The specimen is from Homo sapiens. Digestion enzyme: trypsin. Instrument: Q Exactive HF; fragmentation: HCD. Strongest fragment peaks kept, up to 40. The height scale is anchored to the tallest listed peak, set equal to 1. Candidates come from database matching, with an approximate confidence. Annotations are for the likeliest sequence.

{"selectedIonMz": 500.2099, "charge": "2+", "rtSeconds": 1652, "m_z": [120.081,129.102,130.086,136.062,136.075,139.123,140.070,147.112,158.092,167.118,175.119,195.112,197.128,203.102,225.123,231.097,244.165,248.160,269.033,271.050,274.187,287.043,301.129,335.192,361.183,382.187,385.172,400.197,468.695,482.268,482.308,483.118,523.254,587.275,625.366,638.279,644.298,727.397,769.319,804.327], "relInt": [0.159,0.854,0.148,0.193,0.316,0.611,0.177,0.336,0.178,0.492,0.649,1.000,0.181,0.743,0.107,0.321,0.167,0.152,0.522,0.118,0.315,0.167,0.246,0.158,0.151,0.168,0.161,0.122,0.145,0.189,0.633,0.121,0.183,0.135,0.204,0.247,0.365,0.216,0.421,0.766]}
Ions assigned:
m/z 147.11: y1
m/z 248.16: y2
m/z 335.19: y3
m/z 523.25: y5
m/z 638.28: y6
m/z 769.32: y7
m/z 231.10: b2
m/z 129.10: y1-H2O
m/z 130.09: y1-NH3
m/z 203.10: a2
Candidate peptides: {"TEMDGMSTK": "99%"}
Formula: C38H66N10O17S2
Monoisotopic mass: 998.4049 Da
Precursor mass error: +0.4 ppm
Cleavages seen: 6 of 8
Order not shown by the fragments: T1-E2, G5-M6